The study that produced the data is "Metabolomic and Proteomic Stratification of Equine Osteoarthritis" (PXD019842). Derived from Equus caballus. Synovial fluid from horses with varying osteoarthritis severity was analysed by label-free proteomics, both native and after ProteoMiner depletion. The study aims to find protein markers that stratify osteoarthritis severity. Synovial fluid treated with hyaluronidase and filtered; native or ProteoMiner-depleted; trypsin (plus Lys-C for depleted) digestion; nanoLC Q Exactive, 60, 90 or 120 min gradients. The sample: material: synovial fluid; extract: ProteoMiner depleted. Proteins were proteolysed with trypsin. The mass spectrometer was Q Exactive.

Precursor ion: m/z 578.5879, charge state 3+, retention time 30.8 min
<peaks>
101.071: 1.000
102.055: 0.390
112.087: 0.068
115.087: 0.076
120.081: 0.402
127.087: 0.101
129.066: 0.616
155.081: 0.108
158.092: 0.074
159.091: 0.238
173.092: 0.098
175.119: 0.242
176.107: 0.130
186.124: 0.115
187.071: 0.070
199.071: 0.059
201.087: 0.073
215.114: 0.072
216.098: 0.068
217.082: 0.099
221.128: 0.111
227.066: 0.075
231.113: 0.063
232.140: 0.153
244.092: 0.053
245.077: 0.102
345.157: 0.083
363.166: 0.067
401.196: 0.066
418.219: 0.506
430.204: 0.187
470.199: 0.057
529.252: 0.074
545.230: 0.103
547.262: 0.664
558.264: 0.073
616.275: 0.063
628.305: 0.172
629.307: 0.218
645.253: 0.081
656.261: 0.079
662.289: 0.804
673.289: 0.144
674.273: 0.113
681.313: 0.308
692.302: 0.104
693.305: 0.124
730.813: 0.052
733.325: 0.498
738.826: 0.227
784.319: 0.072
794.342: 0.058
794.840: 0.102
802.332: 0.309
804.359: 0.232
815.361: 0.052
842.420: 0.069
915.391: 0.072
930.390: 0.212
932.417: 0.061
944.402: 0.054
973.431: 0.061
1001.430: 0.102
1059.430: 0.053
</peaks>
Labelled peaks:
| m/z | ion |
|---|---|
| 175.12 | y1 |
| 232.14 | y2 |
| 418.22 | y3 |
| 547.26 | y4 |
| 662.29 | y5 |
| 733.33 | y6 |
| 804.36 | y7 |
| 932.42 | y8 |
| 681.31 | y12^2 |
| 738.83 | y13^2 |
| 129.07 | b2 |
| 802.33 | b8 |
| 930.39 | b9 |
| 1001.43 | b10 |
| 158.09 | y1-NH3 |
| 215.11 | y2-NH3 |
| 401.20 | y3-NH3 |
| 529.25 | y4-H2O |
| 915.39 | y8-NH3 |
| 794.34 | y14-H2O^2 |
| 794.84 | y14-NH3^2 |
| 784.32 | b8-H2O |
| 101.07 | a2 |
| 973.43 | a10 |
| 173.09 | internal-AE-CO |
| 187.07 | internal-AD |
| 201.09 | internal-AE |
| 216.10 | internal-DQ-CO |
| 217.08 | internal-ED-CO |
| 227.07 | internal-ED-H2O |
| 244.09 | internal-DQ |
| 245.08 | internal-ED |
| 430.20 | internal-DSRA |
| 102.06 | immonium E |
| 112.09 | immonium R-NH3 |
| 159.09 | immonium W |
Assignment: GAEDSRADQAAN(deam)EWGR [99%]
Mods: deamidation on N12 | Chemical formula: C69H104N24O29 | Theoretical neutral mass: 1732.7401 Da | Intensity explained: 73% | Bonds covered: 11 of 15 | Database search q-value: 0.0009